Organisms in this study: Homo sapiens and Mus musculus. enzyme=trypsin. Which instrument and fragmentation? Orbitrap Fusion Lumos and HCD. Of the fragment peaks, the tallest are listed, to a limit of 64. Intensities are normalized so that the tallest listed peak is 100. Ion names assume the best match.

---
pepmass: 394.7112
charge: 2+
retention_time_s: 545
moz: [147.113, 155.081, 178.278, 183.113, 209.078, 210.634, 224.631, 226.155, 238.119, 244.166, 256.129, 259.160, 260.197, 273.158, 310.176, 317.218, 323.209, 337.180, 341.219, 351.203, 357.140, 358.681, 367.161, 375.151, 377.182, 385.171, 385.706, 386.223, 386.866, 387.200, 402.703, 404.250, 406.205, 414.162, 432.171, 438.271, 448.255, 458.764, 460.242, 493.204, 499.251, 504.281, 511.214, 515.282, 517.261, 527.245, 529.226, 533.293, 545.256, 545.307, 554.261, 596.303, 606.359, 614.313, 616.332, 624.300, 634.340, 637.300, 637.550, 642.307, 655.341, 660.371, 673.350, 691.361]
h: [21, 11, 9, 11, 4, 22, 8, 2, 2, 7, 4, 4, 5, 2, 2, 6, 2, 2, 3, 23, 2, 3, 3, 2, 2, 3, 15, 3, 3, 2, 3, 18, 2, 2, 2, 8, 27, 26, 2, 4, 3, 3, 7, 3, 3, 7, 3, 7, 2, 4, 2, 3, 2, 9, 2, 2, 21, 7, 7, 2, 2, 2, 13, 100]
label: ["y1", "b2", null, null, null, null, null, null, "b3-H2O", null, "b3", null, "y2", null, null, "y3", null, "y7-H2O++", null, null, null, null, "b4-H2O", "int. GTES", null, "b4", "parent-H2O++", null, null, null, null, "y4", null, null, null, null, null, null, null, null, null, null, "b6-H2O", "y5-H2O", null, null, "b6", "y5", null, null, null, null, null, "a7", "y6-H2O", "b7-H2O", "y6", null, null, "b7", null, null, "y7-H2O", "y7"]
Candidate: PGTESGLK [very high]
Formula: C33H57N9O13 | Theoretical neutral mass: 787.4076 Da | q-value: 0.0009 | Measured neutral mass: 787.408 Da | Order not fixed by the main ion series: none